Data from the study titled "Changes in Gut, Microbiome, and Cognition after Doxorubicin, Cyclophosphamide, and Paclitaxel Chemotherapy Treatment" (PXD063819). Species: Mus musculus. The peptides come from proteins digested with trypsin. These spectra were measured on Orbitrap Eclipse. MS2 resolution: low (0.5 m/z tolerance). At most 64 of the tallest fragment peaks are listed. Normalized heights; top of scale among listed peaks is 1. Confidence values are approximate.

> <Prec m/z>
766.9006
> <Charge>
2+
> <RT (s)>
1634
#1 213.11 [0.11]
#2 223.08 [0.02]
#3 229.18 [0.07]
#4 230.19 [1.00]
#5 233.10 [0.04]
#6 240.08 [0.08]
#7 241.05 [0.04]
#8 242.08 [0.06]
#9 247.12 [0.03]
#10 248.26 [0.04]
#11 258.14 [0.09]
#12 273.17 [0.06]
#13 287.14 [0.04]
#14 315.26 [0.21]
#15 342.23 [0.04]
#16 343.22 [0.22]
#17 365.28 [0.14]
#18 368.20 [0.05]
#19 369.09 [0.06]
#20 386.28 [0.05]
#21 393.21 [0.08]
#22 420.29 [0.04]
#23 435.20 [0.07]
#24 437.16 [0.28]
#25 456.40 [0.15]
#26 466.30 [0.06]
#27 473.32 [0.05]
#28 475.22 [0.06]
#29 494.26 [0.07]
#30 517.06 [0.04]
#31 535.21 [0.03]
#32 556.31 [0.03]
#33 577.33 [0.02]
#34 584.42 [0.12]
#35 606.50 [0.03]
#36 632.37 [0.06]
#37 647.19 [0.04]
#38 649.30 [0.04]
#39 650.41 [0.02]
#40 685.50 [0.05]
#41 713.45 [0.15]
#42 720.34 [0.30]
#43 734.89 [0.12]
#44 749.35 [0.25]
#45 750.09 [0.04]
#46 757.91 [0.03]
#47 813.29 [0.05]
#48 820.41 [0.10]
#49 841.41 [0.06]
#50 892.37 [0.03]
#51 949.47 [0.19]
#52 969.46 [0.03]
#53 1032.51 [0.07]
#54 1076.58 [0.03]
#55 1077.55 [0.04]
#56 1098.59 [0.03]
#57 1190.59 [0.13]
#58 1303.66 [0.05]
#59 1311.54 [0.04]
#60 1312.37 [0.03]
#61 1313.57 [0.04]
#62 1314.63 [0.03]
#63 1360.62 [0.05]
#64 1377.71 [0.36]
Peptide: (tmt)-ILQEQQEMER - almost certain, 99%
Theoretical neutral mass: 1531.7867 Da; Explained intensity: 28%; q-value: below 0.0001; Source protein: Harmonin (Ush1c, Q9ES64); Taxon: Mus musculus; Precursor neutral mass: 1531.787 Da
Interpreted peaks: 287.14 y2-NH3, 315.26 a1, 343.22 b1, 435.20 y3, 456.40 b2, 475.22 y7++, 584.42 b3, 685.50 a4, 713.45 b4, 757.91 parent-H2O++, 820.41 y6, 841.41 b5, 949.47 y7, 969.46 b6, 1077.55 y8, 1098.59 b7, 1190.59 y9